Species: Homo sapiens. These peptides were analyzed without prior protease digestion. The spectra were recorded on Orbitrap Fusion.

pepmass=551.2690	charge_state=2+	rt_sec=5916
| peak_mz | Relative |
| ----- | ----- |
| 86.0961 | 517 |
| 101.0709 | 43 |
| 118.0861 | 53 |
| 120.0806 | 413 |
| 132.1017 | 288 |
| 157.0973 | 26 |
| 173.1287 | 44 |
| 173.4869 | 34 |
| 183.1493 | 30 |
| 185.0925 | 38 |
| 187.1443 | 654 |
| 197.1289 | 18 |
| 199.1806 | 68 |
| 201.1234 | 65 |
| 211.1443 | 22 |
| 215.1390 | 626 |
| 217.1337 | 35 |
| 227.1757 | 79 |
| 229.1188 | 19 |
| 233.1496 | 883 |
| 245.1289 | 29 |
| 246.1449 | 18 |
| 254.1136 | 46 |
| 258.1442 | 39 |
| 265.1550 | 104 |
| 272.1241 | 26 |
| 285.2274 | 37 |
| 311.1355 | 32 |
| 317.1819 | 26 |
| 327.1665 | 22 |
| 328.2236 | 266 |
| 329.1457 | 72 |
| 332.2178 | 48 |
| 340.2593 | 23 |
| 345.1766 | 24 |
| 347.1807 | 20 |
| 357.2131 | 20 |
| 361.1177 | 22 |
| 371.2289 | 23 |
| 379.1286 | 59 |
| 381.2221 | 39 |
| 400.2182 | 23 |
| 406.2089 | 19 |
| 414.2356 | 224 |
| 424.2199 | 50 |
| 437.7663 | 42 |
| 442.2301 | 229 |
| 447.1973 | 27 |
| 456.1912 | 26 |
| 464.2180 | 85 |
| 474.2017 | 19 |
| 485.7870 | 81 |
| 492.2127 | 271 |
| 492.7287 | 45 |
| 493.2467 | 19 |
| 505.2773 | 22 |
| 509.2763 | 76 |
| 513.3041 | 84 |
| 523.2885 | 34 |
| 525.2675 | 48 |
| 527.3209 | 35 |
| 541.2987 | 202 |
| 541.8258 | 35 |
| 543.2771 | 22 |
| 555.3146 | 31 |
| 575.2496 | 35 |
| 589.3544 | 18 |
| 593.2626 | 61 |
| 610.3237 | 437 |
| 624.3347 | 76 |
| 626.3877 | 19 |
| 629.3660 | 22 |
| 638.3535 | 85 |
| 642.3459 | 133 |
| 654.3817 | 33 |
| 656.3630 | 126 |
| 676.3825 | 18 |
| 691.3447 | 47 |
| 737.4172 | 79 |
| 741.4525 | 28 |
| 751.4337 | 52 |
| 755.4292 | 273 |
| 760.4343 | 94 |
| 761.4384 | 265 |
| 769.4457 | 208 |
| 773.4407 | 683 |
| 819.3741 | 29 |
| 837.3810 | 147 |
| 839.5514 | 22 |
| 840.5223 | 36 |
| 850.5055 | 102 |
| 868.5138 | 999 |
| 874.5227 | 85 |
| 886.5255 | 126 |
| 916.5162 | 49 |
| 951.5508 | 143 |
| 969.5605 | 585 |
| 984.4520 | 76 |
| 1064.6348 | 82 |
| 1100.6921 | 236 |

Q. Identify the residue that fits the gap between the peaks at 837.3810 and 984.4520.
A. Difference 147.0710, in line with phenylalanine (F) (residue mass 147.0684).

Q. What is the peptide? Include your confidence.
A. SSM(ox)GITPFFV
ID confidence: confident, 99%

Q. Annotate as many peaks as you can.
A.
y1: 118.09
y2: 265.16
y4: 509.28
y5: 610.32
b4: 379.13
b5: 492.21
b6: 593.26
b8: 837.38
b9: 984.45
b4-H2O: 361.12
b5-H2O: 474.20
b6-H2O: 575.25
b8-H2O: 819.37
a5: 464.22
immonium L/I: 86.10
immonium F: 120.08
Further peaks fit a co-eluting peptide: TLLPSSGLVTL (2+, m/z 550.83): y1 132.10, b2 215.14, y2 233.15, b3 328.22, y3 332.22, y6 589.35, b7 656.36, b8 769.45, y8 773.44, b9 868.51, y9 886.53, b10 969.56